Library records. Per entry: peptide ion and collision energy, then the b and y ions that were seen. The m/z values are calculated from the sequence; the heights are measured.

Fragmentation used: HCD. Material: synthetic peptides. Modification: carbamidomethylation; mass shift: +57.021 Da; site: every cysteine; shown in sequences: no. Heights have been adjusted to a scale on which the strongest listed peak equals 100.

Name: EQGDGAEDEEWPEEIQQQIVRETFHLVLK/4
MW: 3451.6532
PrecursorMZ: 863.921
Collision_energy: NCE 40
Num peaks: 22
147.113 100 y1
258.108 53 b2
260.197 96 y2
359.265 90 y3
430.157 31 b4
472.349 58 y4
558.215 24 b6
609.408 25 y5
687.258 25 b7
736.411 14 y18³⁺
802.285 15 b8
870.002 35 y14²⁺
884.466 9 y21³⁺
931.328 12 b9
991.065 22 y16²⁺
1055.586 26 y17²⁺
1060.370 20 b10
1104.113 63 y18²⁺
1142.668 12 y9
1241.736 9 y10
1482.879 9 y12
1610.938 9 y13

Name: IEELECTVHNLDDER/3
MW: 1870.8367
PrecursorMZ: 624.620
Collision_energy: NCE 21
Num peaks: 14
175.119 2 y1
243.134 35 b2
304.162 8 y2
372.177 9 b3
485.261 4 b4
549.762 3 y9²⁺
614.303 2 b5
629.778 10 y10²⁺
694.299 17 y11²⁺
750.841 22 y12²⁺
784.849 4 b13²⁺
815.362 100 y13²⁺
879.884 33 y14²⁺
898.401 2 y7

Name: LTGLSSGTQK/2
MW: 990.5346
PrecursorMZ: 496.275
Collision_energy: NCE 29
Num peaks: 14
147.113 5 y1
215.139 44 b2
272.160 10 b3
275.171 2 y2
360.698 1 y7²⁺
385.245 3 b4
433.241 5 y4
439.733 9 y9²⁺
472.277 2 b5
520.273 13 y5
607.305 46 y6
720.389 7 y7
777.410 100 y8
878.458 32 y9

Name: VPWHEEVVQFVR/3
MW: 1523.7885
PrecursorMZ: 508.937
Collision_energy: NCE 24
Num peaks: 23
175.119 11 y1
197.128 11 b2
274.187 7 y2
275.161 12 y4²⁺
324.695 21 y5²⁺
374.229 2 y6²⁺
389.680 36 b6²⁺
421.256 51 y3
439.214 53 b7²⁺
488.748 20 b8²⁺
520.267 4 b4
549.314 93 y4
552.777 15 b9²⁺
571.801 7 y9²⁺
626.311 5 b10²⁺
648.383 33 y5
664.841 30 y10²⁺
713.367 100 y11²⁺
747.451 5 y6
778.352 17 b6
877.420 36 b7
976.489 7 b8
1005.536 2 y8

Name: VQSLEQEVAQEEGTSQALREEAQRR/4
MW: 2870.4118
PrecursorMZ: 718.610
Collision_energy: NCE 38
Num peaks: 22
175.119 100 y1
228.134 56 b2
265.662 5 y4²⁺
315.166 19 b3
529.297 20 y8²⁺
530.316 7 y4
544.280 6 y14³⁺
629.980 6 y16³⁺
653.659 16 y17³⁺
672.361 12 y11²⁺
722.884 9 y12²⁺
751.395 40 y13²⁺
772.383 13 y20³⁺
814.394 7 b7
815.397 15 y21³⁺
815.916 24 y14²⁺
880.438 25 y15²⁺
882.102 17 y23³⁺
944.467 22 y16²⁺
979.986 51 y17²⁺
1029.520 21 y18²⁺
1094.041 10 y19²⁺

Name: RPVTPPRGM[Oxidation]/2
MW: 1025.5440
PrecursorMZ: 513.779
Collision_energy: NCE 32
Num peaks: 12
166.053 56 y1
223.075 37 y2
287.144 11 y5²⁺
353.230 24 b3
402.746 79 b7²⁺
431.256 42 b8²⁺
435.729 24 y8²⁺
454.277 83 b4
573.281 21 y5
674.329 28 y6
773.397 15 y7
870.450 100 y8

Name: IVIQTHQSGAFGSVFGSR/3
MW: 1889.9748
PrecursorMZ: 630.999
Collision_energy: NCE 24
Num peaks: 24
175.119 3 y1
213.160 26 b2
319.172 6 y3
326.244 2 b3
428.719 5 y8²⁺
454.253 2 b8²⁺
454.302 2 b4
466.241 15 y4
482.764 4 b9²⁺
518.283 4 b10²⁺
565.309 8 y5
591.817 2 b11²⁺
652.341 7 y6
663.844 4 b13²⁺
668.823 2 y13²⁺
709.363 23 y7
719.347 10 y14²⁺
783.376 10 y15²⁺
839.918 100 y16²⁺
856.431 7 y8
889.453 16 y17²⁺
984.490 4 y10
1035.558 10 b10
1071.522 2 y11

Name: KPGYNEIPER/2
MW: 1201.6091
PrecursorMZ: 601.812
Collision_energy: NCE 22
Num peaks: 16
175.119 19 y1
226.155 21 b2
283.176 1 b3
401.214 16 y3
446.240 3 b4
514.298 14 y4
537.764 100 y9²⁺
560.283 2 b5
643.341 5 y5
689.325 11 b6
757.384 7 y6
802.409 11 b7
920.447 3 y7
977.469 27 y8
1028.505 14 b9
1074.521 30 y9

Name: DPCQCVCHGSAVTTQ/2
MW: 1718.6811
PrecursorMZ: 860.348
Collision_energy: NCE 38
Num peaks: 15
147.076 100 y1
213.087 21 b2
248.124 52 y2
349.172 5 y3
373.118 31 b3
501.176 12 b4
601.213 10 b10²⁺
636.731 4 b11²⁺
661.207 11 b5
760.275 9 b6
920.306 7 b7
1057.365 5 b8
1114.386 5 b9
1201.418 5 b10
1272.455 7 b11

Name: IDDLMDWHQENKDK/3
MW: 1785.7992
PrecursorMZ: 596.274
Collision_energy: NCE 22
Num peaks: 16
147.113 6 y1
229.118 31 b2
344.145 16 b3
449.723 1 y7²⁺
457.229 3 b4
504.278 2 y4
542.762 14 y8²⁺
588.270 9 b5
600.276 12 y9²⁺
665.796 35 y10²⁺
703.297 2 b6
722.338 18 y11²⁺
761.379 2 y6
779.851 91 y12²⁺
820.854 1 b13²⁺
837.365 100 y13²⁺

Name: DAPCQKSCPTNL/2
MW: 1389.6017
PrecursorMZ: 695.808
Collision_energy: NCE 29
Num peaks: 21
132.102 1 y1
187.071 4 b2
246.145 9 y2
284.124 1 b3
347.193 1 y3
444.155 1 b4
444.245 15 y4
554.250 2 y9²⁺
572.213 1 b5
573.239 1 b10²⁺
602.776 100 y10²⁺
604.276 2 y5
630.261 1 b11²⁺
638.295 2 y11²⁺
691.308 1 y6
700.308 1 b6
787.340 1 b7
819.403 4 y7
1107.492 5 y9
1145.471 2 b10
1204.545 4 y10